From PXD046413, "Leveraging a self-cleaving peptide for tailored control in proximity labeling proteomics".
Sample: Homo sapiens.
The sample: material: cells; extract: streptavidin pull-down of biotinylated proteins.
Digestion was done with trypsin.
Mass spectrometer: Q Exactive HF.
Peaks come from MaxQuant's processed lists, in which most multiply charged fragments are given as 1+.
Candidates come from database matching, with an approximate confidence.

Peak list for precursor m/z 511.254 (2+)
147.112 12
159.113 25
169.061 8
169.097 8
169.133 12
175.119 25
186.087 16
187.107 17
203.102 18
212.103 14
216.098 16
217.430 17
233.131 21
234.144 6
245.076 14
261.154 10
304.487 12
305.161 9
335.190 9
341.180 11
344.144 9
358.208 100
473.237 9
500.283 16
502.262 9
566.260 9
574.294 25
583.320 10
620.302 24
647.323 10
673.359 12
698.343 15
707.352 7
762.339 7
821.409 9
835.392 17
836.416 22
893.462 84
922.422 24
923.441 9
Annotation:
m/z 147.11: y1
m/z 159.11: a2
m/z 169.10: b2-H2O
m/z 187.11: b2
m/z 261.15: y2
m/z 341.18: y3-NH3
m/z 358.21: y3
m/z 473.24: y4
m/z 620.30: y5
m/z 835.39: y7
m/z 922.42: y8
Best match: VSSQFDPNK
Estimated probability: 0.90
Alternative assignments: none close
PTMs: none | Molecular formula: C44H68N12O16 | Monoisotopic mass: 1020.4876 Da | Matched intensity: 36% | Bond coverage: 7 of 8 | From protein: Exosome complex component 10 (EXOSC10, Q01780) | Organism: Homo sapiens | Observed mass: 1020.493 Da